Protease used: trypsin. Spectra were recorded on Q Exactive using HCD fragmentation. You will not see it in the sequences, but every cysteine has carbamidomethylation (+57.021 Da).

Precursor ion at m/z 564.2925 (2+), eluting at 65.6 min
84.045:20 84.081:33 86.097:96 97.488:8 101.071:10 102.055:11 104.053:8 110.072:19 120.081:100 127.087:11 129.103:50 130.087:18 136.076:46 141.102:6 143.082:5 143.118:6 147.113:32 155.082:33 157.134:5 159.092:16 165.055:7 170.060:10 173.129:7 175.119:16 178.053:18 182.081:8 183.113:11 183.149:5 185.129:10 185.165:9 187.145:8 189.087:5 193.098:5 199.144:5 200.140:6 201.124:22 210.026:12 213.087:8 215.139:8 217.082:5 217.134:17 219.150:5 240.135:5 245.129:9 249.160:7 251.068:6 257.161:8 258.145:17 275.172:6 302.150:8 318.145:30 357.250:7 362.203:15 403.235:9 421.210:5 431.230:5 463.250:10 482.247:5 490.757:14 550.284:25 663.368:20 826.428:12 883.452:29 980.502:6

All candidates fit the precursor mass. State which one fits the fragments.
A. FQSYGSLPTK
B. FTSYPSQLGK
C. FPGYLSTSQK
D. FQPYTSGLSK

FPGYLSTSQK, option C.

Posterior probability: 0.99
Assigned peaks: 84.045 is imm Q-NH3; 84.081 is imm K-NH3; 86.097 is imm L/I; 101.071 is imm Q; 120.081 is imm F; 127.087 is int. PG-CO; 129.103 is y1-H2O; 130.087 is y1-NH3; 136.076 is imm Y; 147.113 is y1; 155.082 is int. PG; 173.129 is int. LS-CO; 183.113 is int. LS-H2O; 189.087 is int. ST; 201.124 is int. LS; 217.134 is a2; 245.129 is b2; 257.161 is y2-H2O; 258.145 is y2-NH3; 275.172 is y2; 302.150 is b3; 318.145 is int. PGY; 362.203 is y3; 421.210 is int. GYLS; 431.230 is int. PGYL; 463.250 is y4; 482.247 is y9-NH3²⁺; 490.757 is y9²⁺; 550.284 is y5; 663.368 is y6; 826.428 is y7; 883.452 is y8; 980.502 is y9